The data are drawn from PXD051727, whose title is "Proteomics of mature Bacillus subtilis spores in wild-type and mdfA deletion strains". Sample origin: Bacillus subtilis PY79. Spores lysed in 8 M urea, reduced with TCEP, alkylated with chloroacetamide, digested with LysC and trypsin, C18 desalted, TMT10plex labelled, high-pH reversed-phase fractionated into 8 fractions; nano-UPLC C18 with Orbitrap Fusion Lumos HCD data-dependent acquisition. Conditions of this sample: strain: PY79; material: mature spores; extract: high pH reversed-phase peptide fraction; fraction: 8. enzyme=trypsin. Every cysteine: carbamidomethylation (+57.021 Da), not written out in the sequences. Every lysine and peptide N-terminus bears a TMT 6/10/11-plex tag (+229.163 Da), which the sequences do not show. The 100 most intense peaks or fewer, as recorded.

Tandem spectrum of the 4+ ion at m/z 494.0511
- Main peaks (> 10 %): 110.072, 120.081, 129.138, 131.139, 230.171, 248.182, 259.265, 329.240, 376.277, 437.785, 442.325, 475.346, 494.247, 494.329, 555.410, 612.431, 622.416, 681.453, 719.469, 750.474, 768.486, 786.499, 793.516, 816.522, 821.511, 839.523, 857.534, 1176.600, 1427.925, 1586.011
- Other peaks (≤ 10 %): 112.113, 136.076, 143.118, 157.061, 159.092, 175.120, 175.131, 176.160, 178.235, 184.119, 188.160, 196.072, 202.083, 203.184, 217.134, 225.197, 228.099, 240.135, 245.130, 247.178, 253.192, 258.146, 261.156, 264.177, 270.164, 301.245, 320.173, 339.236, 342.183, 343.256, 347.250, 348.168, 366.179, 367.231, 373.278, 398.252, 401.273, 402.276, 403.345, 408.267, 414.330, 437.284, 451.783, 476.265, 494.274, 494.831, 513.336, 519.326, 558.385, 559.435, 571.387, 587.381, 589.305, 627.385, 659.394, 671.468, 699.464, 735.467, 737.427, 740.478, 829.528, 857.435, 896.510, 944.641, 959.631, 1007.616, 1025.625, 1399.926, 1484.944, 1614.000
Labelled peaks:
imm F	120.08
tag reporter	129.14
tag reporter	131.14
internal SN	202.08
internal PF-CO	217.13
intact tag	230.17
internal LGS-H2O	240.14
internal PF	245.13
internal LGS	258.15
a1	301.25
b1	329.24
internal PPF	342.18
y1	376.28
a2	414.33
b2	442.33
y2	475.35
b3	555.41
b4	612.43
y3	622.42
a5	671.47
b5-H2O	681.45
b5	699.46
y4	719.47
b6-H2O	768.49
b6	786.50
y5	816.52
b7-H2O	839.52
b7	857.53
b9-H2O	1025.63
Best hit: VILGSSAVSNPPFVK (99%)
Mods: only the fixed ones | Monoisotopic mass: 1972.1763 Da | Error: -0.5 ppm | Explained intensity: 56% | Source protein: 1-(5-phosphoribosyl)-5-[(5-phosphoribosylamino)methylideneamino] imidazole-4-carboxamide isomerase (hisA, O35006) | Location: 103-117 | Neutral mass: 1972.175 Da